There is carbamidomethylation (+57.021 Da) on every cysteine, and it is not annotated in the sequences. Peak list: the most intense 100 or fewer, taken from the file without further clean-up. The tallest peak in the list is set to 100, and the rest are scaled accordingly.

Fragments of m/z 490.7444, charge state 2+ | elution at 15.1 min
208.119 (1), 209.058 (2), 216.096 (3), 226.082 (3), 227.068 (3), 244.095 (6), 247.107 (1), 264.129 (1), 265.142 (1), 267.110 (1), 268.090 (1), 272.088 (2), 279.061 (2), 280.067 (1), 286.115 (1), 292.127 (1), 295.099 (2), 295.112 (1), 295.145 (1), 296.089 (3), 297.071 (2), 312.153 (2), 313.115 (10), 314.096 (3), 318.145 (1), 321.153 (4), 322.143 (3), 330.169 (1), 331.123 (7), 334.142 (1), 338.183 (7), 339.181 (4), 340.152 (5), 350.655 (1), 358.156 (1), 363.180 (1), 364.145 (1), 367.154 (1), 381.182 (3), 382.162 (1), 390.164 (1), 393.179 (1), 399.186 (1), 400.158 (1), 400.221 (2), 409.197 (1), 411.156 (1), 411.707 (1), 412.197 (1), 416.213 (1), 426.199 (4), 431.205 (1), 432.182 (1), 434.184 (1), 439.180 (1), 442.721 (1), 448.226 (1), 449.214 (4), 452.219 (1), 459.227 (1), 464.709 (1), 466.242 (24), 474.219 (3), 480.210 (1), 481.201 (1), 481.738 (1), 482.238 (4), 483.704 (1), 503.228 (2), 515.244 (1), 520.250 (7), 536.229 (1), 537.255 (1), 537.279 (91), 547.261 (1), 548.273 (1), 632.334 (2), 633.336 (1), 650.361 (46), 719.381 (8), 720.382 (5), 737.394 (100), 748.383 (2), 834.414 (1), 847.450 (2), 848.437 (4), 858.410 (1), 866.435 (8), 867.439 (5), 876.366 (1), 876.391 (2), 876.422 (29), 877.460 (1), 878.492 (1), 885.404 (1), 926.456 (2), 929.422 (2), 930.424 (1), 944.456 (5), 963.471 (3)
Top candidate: NESIAQYR - firm
Calculated mass: 979.4723 Da
Precursor error: +2.0 ppm
Intensity explained: 75%
Cleavages seen: 6 of 7
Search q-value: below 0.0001
From protein: Uncharacterized protein (BruAb2_0188, Q579Q2)
Residues: 29-36
Species: Brucella abortus
Residues the ladder does not order: Y7-R8
Matched peaks: 216.096: a2; 226.082: b2-H2O; 227.068: b2-NH3; 244.095: b2; 292.127: int QY; 313.115: b3-H2O; 314.096: b3-NH3; 321.153: y2-NH3; 331.123: b3; 338.183: y2; 400.221: int SIAQ; 426.199: b4-H2O; 449.214: y3-NH3; 466.242: y3; 481.738: precursor-H2O^2; 482.238: precursor-NH3^2; 515.244: b5; 520.250: y4-NH3; 537.279: y4; 650.361: y5; 719.381: y6-H2O; 720.382: y6-H2O+i; 737.394: y6; 848.437: y7-H2O; 866.435: y7; 867.439: y7+i

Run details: Taxon: Brucella abortus. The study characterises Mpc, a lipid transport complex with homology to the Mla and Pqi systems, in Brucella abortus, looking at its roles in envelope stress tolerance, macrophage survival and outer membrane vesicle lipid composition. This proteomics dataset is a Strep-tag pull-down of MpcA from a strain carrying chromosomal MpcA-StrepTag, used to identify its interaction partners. The sample: material: cell lysate; extract: Strep-tag affinity pull-down of MpcA (MagStrep XT beads). Digestion of the proteins employed trypsin. What were the spectra measured on? timsTOF Pro.